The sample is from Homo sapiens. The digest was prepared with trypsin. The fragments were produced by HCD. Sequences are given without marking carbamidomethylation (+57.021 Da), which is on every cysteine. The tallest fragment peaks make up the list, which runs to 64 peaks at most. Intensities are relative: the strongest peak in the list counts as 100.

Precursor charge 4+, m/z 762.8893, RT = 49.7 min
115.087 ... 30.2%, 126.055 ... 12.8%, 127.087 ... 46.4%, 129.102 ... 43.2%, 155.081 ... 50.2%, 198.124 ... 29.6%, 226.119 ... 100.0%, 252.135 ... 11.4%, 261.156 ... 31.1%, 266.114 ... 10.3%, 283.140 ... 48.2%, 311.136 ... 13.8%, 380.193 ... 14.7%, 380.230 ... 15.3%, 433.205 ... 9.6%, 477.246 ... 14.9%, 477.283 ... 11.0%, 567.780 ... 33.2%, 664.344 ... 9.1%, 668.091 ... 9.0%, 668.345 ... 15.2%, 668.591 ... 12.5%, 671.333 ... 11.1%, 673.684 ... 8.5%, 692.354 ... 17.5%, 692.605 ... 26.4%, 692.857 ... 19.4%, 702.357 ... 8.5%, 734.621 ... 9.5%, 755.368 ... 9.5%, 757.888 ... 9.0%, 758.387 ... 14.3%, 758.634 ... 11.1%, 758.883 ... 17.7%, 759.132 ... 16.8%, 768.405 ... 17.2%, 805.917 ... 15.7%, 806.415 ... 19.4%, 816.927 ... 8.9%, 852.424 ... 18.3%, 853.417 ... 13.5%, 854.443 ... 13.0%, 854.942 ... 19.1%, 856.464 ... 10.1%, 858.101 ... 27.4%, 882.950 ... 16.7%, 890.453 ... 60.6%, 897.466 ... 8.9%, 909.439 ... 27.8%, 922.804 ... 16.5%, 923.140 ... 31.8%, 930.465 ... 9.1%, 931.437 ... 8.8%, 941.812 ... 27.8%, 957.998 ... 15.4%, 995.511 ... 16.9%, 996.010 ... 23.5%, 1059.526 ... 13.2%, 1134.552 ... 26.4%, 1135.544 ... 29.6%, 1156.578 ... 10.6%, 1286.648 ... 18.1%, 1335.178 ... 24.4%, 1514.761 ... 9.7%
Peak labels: y2 261.156; y4 433.205; y7 755.368; y8 852.424; y9 909.439; y11 1134.552; y11(2+) 567.780; y16(2+) 805.917; y17(2+) 854.443; y18(2+) 882.950; y20(2+) 995.511; y26(2+) 1286.648; y26(3+) 858.101; y27(2+) 1335.178; y27(3+) 890.453; y28(3+) 922.804; y28(4+) 692.354; y29(3+) 941.812; b2 226.119; b3 283.140; b4 380.193; b5 477.246; b7 702.357; b11 1059.526; b12 1156.578; b14(2+) 671.333; b20(2+) 957.998; y1-18 129.102; b3-17 266.114; a2 198.124; precursor-18(4+) 758.387; precursor-17(4+) 758.634; int(GP-28) 127.087; int(GP) 155.081; int(GPP) 252.135; int(PPGK) 380.230; int(PPPGK) 477.283; y28(4+)+i 692.605; y28(4+)+2i 692.857; precursor-17(4+)+i 758.883; precursor-17(4+)+2i 759.132; y16(2+)+i 806.415; y17(2+)+i 854.942; y28(3+)+i 923.140; y20(2+)+i 996.010
Best candidate: PQGPPPQGGN[Deamidated]KPQGPPPPGKPQGPPPQGDNK (fairly high)
PTMs: deamidation on N10
Elemental formula: C134H206N40O42
Calculated mass: 3047.5213 Da
Precursor error: +2.2 ppm
Matched intensity: 81%
Neutral mass: 3047.528 Da
Stretches of unproven order: P1-Q2, P6-Q7, G8-K11, P16-K20, P21-Q22, P25-Q27, G28-D29, N30-K31